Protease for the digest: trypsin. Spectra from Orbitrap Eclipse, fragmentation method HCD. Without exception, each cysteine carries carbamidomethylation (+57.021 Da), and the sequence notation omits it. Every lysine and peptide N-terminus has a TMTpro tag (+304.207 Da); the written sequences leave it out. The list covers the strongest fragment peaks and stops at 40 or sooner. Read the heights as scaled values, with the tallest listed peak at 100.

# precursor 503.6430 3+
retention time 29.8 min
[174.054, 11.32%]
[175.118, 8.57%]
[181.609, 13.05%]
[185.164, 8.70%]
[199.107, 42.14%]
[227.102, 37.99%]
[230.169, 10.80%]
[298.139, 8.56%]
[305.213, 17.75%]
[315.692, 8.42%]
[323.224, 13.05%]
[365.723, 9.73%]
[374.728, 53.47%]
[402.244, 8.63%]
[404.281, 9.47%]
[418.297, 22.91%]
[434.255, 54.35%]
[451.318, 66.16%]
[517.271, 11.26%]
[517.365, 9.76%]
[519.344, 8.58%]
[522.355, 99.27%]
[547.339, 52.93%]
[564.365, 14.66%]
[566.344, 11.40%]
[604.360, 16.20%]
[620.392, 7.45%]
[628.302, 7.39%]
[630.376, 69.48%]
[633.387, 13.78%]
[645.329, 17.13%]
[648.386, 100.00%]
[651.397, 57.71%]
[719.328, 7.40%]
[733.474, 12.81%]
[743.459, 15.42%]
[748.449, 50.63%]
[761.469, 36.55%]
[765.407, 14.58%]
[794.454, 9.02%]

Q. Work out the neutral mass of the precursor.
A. 1507.907 Da, i.e. (m/z − 1.00728) × 3.

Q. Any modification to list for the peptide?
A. No modification to report.

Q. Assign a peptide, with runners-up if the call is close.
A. EITLPEAK
How sure: 0.99

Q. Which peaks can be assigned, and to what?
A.
int(PE-CO) 199.107
int(PE) 227.102
int(PEA) 298.139
intact tag 305.213
y4-H2O++ 365.723
y4++ 374.728
b1 434.255
y1 451.318
a2 519.344
y2 522.355
b2 547.339
a3 620.392
b3-H2O 630.376
y3-H2O 633.387
b3 648.386
y3 651.397
a4 733.474
b4-H2O 743.459
y4 748.449
b4 761.469

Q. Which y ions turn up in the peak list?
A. y1, y2, y3 and y4.

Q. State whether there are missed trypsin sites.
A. There are none.

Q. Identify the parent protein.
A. Poly(A) RNA polymerase GLD2 (TENT2, Q6PIY7), residues 146 to 153.